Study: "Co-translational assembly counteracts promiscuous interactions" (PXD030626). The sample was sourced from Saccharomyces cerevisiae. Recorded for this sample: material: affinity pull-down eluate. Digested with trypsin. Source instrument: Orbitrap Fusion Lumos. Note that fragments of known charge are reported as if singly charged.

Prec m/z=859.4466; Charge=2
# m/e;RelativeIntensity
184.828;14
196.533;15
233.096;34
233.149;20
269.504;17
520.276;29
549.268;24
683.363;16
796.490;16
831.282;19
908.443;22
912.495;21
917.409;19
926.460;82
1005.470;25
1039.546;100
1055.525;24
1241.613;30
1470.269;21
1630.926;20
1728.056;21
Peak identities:
1039.546: b(11)
926.460: b(10)
233.096: int(MT)
1241.613: b(13)
908.443: b(10)-H2O
233.149: y(2)
683.363: b(7)
Sequence: QPGSTIVAGDIMAIMTL
Conf.: 90%
Molecular formula: C74H128N18O24S2
Calculated monoisotopic mass: 1716.8790 Da
Intensity explained: 52%
Bond coverage: 5 of 16
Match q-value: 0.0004
Organism: Saccharomyces cerevisiae
Specificity: one end was not made by the enzyme
Residues whose order the peaks leave open: Q1-V7, A8-D10, M12-A13, I14-M15, T16-L17